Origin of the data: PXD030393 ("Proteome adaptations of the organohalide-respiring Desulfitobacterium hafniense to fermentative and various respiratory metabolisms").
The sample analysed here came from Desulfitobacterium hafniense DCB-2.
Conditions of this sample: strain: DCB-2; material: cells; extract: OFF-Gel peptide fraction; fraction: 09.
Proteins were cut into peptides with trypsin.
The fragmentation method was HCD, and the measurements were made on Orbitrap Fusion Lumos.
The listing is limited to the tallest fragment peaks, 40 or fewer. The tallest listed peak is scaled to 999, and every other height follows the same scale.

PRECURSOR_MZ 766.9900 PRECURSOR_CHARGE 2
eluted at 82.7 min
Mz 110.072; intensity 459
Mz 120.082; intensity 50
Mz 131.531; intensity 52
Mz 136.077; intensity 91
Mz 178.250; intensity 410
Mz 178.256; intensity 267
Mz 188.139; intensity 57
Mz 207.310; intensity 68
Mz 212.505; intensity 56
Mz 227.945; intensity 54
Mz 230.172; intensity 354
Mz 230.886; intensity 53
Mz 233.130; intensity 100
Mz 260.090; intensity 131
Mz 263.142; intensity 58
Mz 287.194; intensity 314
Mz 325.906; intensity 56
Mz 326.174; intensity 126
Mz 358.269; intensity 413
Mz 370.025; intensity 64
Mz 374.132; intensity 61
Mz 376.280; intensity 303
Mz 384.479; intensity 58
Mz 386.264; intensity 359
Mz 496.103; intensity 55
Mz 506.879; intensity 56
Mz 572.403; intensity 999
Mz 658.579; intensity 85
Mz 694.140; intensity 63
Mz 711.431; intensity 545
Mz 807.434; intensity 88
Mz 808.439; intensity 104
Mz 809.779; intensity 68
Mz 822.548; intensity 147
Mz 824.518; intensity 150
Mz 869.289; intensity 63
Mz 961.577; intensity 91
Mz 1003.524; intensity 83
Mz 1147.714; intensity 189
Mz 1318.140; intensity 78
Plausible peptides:
1. [+229.1629]-GVPIDIHPVK[+229.1629], 99%
Mods: a TMT 6/10/11-plex tag on the N-terminus and a TMT 6/10/11-plex tag on K10; Formula: C66[13C]8H123N15[15N]2O17; Calculated monoisotopic mass: 1531.9492 Da; Precursor mass error: +10.6 ppm; Matched intensity: 65%; Backbone bonds with an ion: 6 of 9; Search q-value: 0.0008; Organism: Desulfitobacterium hafniense; Order taken from the database: P3-D5, P8-V9
What each peak is:
Mz 110.072; intensity 459; assignment imm H
Mz 120.082; intensity 50; assignment n/a
Mz 131.531; intensity 52; assignment n/a
Mz 136.077; intensity 91; assignment n/a
Mz 178.250; intensity 410; assignment n/a
Mz 178.256; intensity 267; assignment n/a
Mz 188.139; intensity 57; assignment n/a
Mz 207.310; intensity 68; assignment n/a
Mz 212.505; intensity 56; assignment n/a
Mz 227.945; intensity 54; assignment n/a
Mz 230.172; intensity 354; assignment cleaved tag
Mz 230.886; intensity 53; assignment n/a
Mz 233.130; intensity 100; assignment n/a
Mz 260.090; intensity 131; assignment n/a
Mz 263.142; intensity 58; assignment n/a
Mz 287.194; intensity 314; assignment b1
Mz 325.906; intensity 56; assignment n/a
Mz 326.174; intensity 126; assignment internal PID
Mz 358.269; intensity 413; assignment a2
Mz 370.025; intensity 64; assignment n/a
Mz 374.132; intensity 61; assignment n/a
Mz 376.280; intensity 303; assignment y1
Mz 384.479; intensity 58; assignment n/a
Mz 386.264; intensity 359; assignment b2
Mz 496.103; intensity 55; assignment n/a
Mz 506.879; intensity 56; assignment n/a
Mz 572.403; intensity 999; assignment y3
Mz 658.579; intensity 85; assignment n/a
Mz 694.140; intensity 63; assignment n/a
Mz 711.431; intensity 545; assignment b5
Mz 807.434; intensity 88; assignment n/a
Mz 808.439; intensity 104; assignment n/a
Mz 809.779; intensity 68; assignment n/a
Mz 822.548; intensity 147; assignment y5
Mz 824.518; intensity 150; assignment b6
Mz 869.289; intensity 63; assignment n/a
Mz 961.577; intensity 91; assignment b7
Mz 1003.524; intensity 83; assignment n/a
Mz 1147.714; intensity 189; assignment y8
Mz 1318.140; intensity 78; assignment n/a